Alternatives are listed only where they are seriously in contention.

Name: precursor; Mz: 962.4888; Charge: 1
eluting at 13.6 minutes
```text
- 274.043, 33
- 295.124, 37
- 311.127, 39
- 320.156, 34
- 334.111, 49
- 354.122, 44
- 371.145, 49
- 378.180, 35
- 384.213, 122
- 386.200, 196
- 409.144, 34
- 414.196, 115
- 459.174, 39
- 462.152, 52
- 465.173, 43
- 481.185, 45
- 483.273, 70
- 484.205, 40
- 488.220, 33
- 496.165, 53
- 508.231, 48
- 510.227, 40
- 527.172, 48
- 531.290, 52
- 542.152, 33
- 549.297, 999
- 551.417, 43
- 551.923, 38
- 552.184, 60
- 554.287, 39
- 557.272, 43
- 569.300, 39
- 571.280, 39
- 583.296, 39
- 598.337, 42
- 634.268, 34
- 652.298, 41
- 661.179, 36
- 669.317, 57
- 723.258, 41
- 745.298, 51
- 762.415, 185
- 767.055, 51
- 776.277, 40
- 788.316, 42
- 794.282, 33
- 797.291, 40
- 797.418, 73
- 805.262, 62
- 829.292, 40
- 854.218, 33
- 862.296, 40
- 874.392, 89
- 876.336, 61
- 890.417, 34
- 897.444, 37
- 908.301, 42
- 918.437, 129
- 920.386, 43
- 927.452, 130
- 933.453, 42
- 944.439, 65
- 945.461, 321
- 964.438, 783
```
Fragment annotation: 549.30 [y5], 945.46 [parent-NH3], 386.20 [a4], 762.42 [y7], 414.20 [b4], 797.42 [b8], 669.32 [b7], 531.29 [y5-H2O], 652.30 [b7-NH3]
Best match: AENVPASKF - very strong, 99%
Chemical formula: C43H67N11O14
Theoretical neutral mass: 961.4869 Da
Mass error: -5.6 ppm
Matched intensity: 38%
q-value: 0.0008
Protein: Guanine nucleotide exchange factor subunit RIC1 (RIC1, Q4ADV7)

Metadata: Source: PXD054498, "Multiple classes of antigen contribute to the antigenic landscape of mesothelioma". Biological source: Homo sapiens. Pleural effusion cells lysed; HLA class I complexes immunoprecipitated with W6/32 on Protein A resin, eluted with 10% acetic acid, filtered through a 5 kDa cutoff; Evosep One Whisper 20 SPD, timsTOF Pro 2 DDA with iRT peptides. Measurement was carried out with no protease digestion. Run on Bruker Daltonics timsTOF series.